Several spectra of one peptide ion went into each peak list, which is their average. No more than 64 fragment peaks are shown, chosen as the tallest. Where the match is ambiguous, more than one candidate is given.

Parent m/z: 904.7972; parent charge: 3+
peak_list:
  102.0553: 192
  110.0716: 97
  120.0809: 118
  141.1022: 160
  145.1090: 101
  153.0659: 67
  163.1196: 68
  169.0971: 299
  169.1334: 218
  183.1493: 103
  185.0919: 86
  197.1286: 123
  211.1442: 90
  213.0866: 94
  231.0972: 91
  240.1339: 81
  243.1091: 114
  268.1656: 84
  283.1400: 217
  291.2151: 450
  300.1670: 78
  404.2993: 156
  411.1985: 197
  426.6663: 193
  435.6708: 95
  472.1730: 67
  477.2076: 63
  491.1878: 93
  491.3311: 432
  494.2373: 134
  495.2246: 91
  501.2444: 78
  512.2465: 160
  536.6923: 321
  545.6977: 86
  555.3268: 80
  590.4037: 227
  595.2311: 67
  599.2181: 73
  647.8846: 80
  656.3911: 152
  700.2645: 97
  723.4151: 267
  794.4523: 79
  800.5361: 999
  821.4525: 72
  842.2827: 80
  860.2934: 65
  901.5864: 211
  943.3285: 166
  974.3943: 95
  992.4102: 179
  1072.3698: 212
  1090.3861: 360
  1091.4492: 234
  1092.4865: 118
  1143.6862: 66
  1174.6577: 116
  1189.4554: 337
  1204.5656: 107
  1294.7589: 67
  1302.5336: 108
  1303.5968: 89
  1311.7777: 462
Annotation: 291.2151: y1 +K[iTRAQ4plex], 404.2993: y2 +L, 491.3311: y3 +S, 590.4037: y4 +V, 800.5361: y6 +PI, 901.5864: y7 +T, 1143.6862: y9 +NQ, 1311.7777: y11 +PA, 656.3911: y11++, 599.2181: b4, 700.2645: b5 +T, 860.2934: b6 +C[Carbamidomethyl], 1090.3861: b8 +TE, 1189.4554: b9 +V, 1302.5336: b10 +I, 1294.7589: y11-NH3, 647.8846: y11-NH3++, 501.2444: b4-H3PO4, 842.2827: b6-H2O, 943.3285: b7-H2O, 992.4102: b8-H3PO4, 1072.3698: b8-H2O, 1204.5656: b10-H3PO4, 141.1022: int. PA-CO, 169.0971: int. PA, 169.1334: int. VP-CO, 183.1493: int. PI-CO, 197.1286: int. VP, 211.1442: int. PI, 213.0866: int. TE-H2O, 231.0972: int. TE, 243.1091: int. NQ, 268.1656: int. VPA, 283.1400: int. PAN, 411.1985: int. PANQ, 512.2465: int. PANQT, 102.0553: imm E, 145.1090: whole tag
Proposed sequence: [iTRAQ4plex]-ATS[Phospho]DTC[Carbamidomethyl]TEVIVPANQTPIVSLK[iTRAQ4plex]
Conf.: 70%
Other contenders: [iTRAQ4plex]-AT[Phospho]SDTC[Carbamidomethyl]TEVIVPANQTPIVSLK[iTRAQ4plex] 30%
Species: Mus musculus

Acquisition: The sample derives from Mus musculus. These are HCD spectra.